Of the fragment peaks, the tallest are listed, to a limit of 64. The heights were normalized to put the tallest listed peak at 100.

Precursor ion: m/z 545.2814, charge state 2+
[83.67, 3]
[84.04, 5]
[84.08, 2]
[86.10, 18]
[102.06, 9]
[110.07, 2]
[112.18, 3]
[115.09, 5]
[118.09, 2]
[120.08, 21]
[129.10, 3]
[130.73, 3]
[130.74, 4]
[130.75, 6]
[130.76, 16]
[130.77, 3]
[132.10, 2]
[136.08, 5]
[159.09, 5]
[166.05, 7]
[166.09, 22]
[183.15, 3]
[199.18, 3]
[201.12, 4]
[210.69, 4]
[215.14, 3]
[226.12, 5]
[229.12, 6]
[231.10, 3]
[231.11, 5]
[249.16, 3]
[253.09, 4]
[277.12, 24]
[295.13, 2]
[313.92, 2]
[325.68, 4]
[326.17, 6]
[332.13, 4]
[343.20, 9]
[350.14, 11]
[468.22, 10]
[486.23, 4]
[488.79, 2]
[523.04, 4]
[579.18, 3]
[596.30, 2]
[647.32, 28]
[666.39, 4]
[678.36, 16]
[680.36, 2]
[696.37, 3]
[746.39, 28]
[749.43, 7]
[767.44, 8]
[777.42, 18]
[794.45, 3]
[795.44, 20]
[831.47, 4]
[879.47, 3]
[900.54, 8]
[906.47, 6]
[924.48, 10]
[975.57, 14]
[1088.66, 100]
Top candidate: EEARPLVEF, 99%
Molecular formula: C49H76N12O16; Theoretical neutral mass: 1088.5502 Da; Mass error: -1.8 ppm; Intensity explained: 36%; Cleavages seen: 5 of 8; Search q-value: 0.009; Observed mass: 1088.548 Da
Ions assigned: {"immonium E-H2O": 84.04, "immonium L/I": 86.10, "a_1": 102.06, "immonium F": 120.08, "y_1": 166.09, "a_2": 231.10, "y_2-H2O": 277.12, "y_2": 295.13, "b_4-H2O": 468.22, "b_4": 486.23, "b_6-H2O": 678.36, "b_6": 696.37, "a_7": 767.44, "b_7-H2O": 777.42, "b_7": 795.44, "y_7": 831.47, "b_8-H2O": 906.47, "b_8": 924.48}

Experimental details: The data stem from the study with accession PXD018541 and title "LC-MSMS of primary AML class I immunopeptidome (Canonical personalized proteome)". In terms of species, the sample is from Homo sapiens. The sample: material: xenograft tumor from NSG mouse; clinical group: acute myeloid leukemia; extract: MHC class I peptides. Peptides analyzed as is, no protease digest. The mass spectrometer used for acquisition was Q Exactive HF.